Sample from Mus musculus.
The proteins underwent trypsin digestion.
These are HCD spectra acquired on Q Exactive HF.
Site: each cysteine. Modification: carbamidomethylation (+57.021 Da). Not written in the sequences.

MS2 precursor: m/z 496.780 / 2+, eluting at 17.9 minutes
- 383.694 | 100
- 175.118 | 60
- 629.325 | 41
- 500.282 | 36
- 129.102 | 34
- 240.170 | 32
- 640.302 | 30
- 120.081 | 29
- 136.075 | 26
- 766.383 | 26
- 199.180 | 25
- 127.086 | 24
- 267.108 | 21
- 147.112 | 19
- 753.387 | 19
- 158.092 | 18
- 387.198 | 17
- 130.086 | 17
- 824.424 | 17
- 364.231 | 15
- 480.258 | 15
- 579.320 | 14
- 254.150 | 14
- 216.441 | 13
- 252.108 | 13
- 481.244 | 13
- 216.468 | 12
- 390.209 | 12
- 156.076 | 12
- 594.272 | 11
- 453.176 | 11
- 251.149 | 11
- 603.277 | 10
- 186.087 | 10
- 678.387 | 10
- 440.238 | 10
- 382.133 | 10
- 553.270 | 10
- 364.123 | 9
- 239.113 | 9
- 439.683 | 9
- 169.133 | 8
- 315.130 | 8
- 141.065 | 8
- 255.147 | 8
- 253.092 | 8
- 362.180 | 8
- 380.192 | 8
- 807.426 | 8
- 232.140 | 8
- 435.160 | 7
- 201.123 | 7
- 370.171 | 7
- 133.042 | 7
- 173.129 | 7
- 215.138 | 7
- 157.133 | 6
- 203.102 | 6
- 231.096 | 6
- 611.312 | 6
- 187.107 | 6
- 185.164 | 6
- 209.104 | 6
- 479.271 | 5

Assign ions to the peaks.
175.118 -> y1 | 387.198 -> y3 | 500.282 -> y4 | 629.325 -> y5 | 766.383 -> y6 | 383.694 -> y6++ | 440.238 -> y7++ | 364.231 -> b3 | 158.092 -> y1-NH3 | 370.171 -> y3-NH3 | 611.312 -> y5-H2O | 199.180 -> a2 | 362.180 -> int(LHE-H2O) | 380.192 -> int(LHE)

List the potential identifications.
LLHELPDR
Reliability: 0.99

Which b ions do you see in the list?
b3.

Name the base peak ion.
m/z 383.694 is y6++: the last 6 residues (HELPDR), charge 2+.

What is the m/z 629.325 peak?
For m/z 629.325, the assignment is y5: the last 5 residues (ELPDR), charge 1+.